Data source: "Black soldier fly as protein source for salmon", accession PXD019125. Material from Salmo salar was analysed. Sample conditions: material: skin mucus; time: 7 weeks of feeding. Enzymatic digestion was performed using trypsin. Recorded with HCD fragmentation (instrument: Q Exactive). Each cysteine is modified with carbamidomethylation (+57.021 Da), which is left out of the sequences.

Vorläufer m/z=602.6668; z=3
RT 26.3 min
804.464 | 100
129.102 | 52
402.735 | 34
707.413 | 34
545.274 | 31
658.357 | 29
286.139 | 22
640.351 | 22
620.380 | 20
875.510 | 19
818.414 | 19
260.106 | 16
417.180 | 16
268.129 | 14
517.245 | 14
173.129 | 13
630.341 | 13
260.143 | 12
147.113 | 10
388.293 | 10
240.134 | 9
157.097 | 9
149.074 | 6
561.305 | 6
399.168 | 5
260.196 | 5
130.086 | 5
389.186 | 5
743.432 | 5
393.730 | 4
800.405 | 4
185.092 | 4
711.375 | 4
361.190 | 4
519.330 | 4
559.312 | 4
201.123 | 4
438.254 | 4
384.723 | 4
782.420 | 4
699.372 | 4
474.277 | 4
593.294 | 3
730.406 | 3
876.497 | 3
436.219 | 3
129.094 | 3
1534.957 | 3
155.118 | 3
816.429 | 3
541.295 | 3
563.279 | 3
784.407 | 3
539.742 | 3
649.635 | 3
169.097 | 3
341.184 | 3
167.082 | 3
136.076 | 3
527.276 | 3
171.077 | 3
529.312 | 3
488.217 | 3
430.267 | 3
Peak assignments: {"y7": 804.464, "y1-H2O": 129.102, "y7^2+": 402.735, "y6": 707.413, "int(PSTMK)": 545.274, "int(PSTMKI)": 658.357, "int(PST)": 286.139, "y5": 620.380, "y8": 875.510, "b7": 818.414, "b2": 260.106, "int(PSTM)": 417.180, "int(PST-H2O)": 268.129, "b4": 517.245, "int(SL-CO)": 173.129, "int(MK)": 260.143, "y1": 147.113, "y3": 388.293, "int(PS-CO)": 157.097, "y2": 260.196, "y1-NH3": 130.086, "y7-H2O^2+": 393.730, "b7-H2O": 800.405, "int(PS)": 185.092, "int(TMK)": 361.190, "y4": 519.330, "int(SL)": 201.123, "y8^2+": 438.254, "int(TMKI)": 474.277, "b10-H2O^2+": 541.295, "int(AP)": 169.097, "int(PS-H2O)": 167.082, "y10-H2O^2+": 529.312}
Call: MQKEITSLAPSTMKIK
Certainty: secure
Alternative assignments: none
Formula: C78H140N20O24S2; Theoretical neutral mass: 1804.9791 Da; Matched intensity: 79%; Backbone bonds with an ion: 11 of 15; Measured neutral mass: 1804.979 Da; Order not fixed by the main ion series: M1-Q2, K3-E4, I5-S7